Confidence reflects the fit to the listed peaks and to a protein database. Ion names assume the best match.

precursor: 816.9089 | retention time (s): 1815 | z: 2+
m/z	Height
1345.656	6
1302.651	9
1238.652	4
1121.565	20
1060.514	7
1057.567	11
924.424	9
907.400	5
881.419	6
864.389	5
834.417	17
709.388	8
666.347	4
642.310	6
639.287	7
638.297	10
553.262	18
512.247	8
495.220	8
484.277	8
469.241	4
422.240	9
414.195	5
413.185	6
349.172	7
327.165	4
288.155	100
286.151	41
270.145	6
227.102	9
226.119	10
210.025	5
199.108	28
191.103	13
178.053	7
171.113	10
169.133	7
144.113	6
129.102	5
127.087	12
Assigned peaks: 288.155 y3 | 286.151 b3 | 199.108 int PT | 1121.565 y11 | 191.103 y2 | 1057.567 y11-CH4SO | 226.119 int PQ | 171.113 int PT-CO | 638.297 int PPAM(ox)PQ | 924.424 b9 | 422.240 int PQPV | 227.102 int PE | 512.247 b5 | 484.277 y5 | 495.220 b5-NH3 | 709.388 y7 | 270.145 y3-H2O | 413.185 int PPAM(ox) | 1345.656 b13 | 907.400 b9-NH3
Top hit: GGK(carb)PEPPAM(ox)PQPVPTA 35%
Measured neutral mass: 1631.803 Da

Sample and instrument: Species sampled: Homo sapiens. The protein sample was treated with trypsin for digestion. The fragmentation method was HCD, and the measurements were made on Q Exactive HF.